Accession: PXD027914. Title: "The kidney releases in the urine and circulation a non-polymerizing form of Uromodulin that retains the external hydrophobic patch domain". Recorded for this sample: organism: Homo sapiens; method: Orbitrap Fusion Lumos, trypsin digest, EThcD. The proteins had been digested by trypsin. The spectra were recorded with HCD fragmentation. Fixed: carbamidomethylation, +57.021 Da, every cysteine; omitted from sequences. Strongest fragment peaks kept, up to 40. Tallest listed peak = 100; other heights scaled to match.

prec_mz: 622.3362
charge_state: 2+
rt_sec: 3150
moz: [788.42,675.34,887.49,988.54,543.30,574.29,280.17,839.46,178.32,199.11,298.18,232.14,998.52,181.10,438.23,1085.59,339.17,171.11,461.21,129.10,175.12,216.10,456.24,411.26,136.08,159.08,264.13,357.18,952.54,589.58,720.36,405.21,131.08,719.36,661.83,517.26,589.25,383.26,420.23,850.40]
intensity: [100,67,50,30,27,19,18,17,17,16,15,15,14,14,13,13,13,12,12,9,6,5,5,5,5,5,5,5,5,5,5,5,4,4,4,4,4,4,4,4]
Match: ASPTVITLNDGR
P(correct): 99%
Modifications: none | Theoretical neutral mass: 1242.6568 Da | Mass error: +0.8 ppm | Matched intensity: 79%
Interpreted peaks: 788.42: y7, 675.34: y6, 887.49: y8, 988.54: y9, 543.30: y10(2+), 574.29: y5, 280.17: int(PTV-H2O), 199.11: int(PT), 298.18: int(PTV), 232.14: y2, 181.10: int(PT-H2O), 438.23: b5-H2O, 1085.59: y10, 339.17: b4-H2O, 171.11: int(PT-CO), 461.21: y4, 175.12: y1, 456.24: b5, 411.26: int(PTVI), 159.08: b2, 357.18: b4, 131.08: a2